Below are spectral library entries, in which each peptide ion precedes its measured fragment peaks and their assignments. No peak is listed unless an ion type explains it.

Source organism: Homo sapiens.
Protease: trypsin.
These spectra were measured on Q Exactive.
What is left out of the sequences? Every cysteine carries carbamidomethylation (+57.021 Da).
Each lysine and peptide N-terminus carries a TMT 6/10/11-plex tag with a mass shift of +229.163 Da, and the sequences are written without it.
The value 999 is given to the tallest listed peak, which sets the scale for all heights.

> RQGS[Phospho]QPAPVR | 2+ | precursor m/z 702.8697
	m/z 936.52 (I 155) = b7-H3PO4
	m/z 921.49 (I 219) = y9-H3PO4
	m/z 793.43 (I 99) = y8-H3PO4
	m/z 768.43 (I 138) = b5-H3PO4
	m/z 667.39 (I 108) = y6
	m/z 653.88 (I 999) = precursor-H3PO4²⁺
	m/z 650.36 (I 103) = y6-NH3
	m/z 640.37 (I 244) = b4-H3PO4
	m/z 554.33 (I 95) = b3-NH3
	m/z 539.33 (I 159) = y5
	m/z 468.77 (I 152) = b7-H3PO4²⁺
	m/z 386.27 (I 219) = b1
	m/z 371.24 (I 127) = y3
	m/z 354.21 (I 331) = y3-NH3
	m/z 230.17 (I 255) = intact tag
	m/z 175.12 (I 769) = y1
	m/z 157.11 (I 112) = y1-H2O
	m/z 112.09 (I 181) = Imm-R-NH3
Match probability: 0.99

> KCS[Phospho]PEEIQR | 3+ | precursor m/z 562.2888
	m/z 840.42 (I 52) = y7-H3PO4
	m/z 771.40 (I 336) = y6
	m/z 587.43 (I 62) = b1
	m/z 586.31 (I 98) = b6-H3PO4²⁺
	m/z 545.30 (I 135) = y4
	m/z 416.26 (I 188) = y3
	m/z 408.74 (I 341) = b3-H3PO4²⁺
	m/z 374.23 (I 74) = b2²⁺
	m/z 356.14 (I 148) = int. PEE
	m/z 303.18 (I 55) = y2
	m/z 294.22 (I 165) = b1²⁺
	m/z 286.15 (I 96) = y2-NH3
	m/z 230.17 (I 999) = intact tag
	m/z 175.12 (I 605) = y1
	m/z 158.09 (I 127) = y1-NH3
	m/z 112.09 (I 128) = Imm-R-NH3
Match probability: 0.99